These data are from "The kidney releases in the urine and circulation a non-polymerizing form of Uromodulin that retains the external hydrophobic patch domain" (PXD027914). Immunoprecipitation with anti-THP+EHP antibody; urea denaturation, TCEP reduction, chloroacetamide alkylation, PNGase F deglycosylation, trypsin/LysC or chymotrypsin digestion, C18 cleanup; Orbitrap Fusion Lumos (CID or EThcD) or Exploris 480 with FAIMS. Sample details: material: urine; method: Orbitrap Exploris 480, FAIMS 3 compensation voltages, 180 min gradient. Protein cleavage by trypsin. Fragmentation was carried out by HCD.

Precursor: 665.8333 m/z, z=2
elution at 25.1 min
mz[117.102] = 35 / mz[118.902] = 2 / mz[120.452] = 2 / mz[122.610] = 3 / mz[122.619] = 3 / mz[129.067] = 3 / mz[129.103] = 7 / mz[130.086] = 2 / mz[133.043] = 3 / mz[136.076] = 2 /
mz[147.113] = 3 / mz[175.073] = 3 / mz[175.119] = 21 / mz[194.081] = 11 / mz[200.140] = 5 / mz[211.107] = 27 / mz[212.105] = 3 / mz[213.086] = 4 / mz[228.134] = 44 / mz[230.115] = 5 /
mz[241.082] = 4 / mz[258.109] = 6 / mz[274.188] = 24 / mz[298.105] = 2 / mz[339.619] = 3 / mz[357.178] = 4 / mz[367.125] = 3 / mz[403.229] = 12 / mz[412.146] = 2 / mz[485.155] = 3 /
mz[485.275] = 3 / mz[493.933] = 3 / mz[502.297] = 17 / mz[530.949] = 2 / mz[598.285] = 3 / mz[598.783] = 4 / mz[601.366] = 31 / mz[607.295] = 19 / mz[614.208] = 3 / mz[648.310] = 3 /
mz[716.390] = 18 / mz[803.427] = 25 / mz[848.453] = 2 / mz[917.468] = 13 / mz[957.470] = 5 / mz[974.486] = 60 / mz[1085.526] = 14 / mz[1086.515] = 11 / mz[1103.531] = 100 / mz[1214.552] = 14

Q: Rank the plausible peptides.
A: {"VQEGNSDVVEVR": "99%"}

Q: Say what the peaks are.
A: 175.119: y1 | 274.188: y2 | 403.229: y3 | 502.297: y4 | 601.366: y5 | 716.390: y6 | 803.427: y7 | 917.468: y8 | 974.486: y9 | 1103.531: y10 | 228.134: b2 | 357.178: b3 | 485.275: y4-17 | 957.470: y9-17 | 1085.526: y10-18 | 1086.515: y10-17 | 1214.552: y11-17 | 607.295: y11-18^2+ | 211.107: b2-17 | 200.140: a2 | 230.115: internal-QE-28 | 258.109: internal-QE

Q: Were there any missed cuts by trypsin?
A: The peptide contains none.

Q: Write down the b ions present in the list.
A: b2 and b3.